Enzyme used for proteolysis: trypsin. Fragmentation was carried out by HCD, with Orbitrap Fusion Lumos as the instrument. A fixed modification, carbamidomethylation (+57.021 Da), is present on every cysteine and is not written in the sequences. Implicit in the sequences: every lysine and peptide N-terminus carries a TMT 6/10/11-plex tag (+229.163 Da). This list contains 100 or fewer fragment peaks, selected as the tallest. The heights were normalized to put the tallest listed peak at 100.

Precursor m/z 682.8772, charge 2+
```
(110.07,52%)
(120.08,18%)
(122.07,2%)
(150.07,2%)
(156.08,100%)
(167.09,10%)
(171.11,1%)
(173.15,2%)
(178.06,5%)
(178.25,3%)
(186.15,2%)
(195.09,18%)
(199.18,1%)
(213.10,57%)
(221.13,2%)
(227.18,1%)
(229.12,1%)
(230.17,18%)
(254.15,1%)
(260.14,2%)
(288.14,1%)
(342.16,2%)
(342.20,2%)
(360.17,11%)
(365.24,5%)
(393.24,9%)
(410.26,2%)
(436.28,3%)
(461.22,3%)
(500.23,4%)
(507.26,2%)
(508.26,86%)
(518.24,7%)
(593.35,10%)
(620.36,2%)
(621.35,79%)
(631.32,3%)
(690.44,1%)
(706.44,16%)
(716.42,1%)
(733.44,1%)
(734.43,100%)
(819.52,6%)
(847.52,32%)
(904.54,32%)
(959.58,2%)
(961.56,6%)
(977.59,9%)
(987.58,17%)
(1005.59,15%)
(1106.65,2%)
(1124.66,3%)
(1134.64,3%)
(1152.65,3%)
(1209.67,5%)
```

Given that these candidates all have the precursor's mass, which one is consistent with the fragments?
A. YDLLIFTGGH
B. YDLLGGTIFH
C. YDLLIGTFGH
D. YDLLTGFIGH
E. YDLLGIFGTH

Option C, YDLLIGTFGH.

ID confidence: very strong
Peak annotations: 110.07 = imm(H); 120.08 = imm(F); 156.08 = y1; 171.11 = internal-IG; 195.09 = y2-H2O; 199.18 = internal-LL-CO; 213.10 = y2; 227.18 = internal-LL; 229.12 = internal-DL; 230.17 = tag ion; 342.16 = y3-H2O; 342.20 = internal-DLL; 360.17 = y3; 365.24 = a1; 393.24 = b1; 461.22 = y4; 500.23 = y5-H2O; 508.26 = b2; 518.24 = y5; 593.35 = a3; 621.35 = b3; 631.32 = y6; 706.44 = a4; 716.42 = b4-H2O; 734.43 = b4; 819.52 = a5; 847.52 = b5; 904.54 = b6; 977.59 = a7; 987.58 = b7-H2O; 1005.59 = b7; 1124.66 = a8; 1134.64 = b8-H2O; 1152.65 = b8; 1209.67 = b9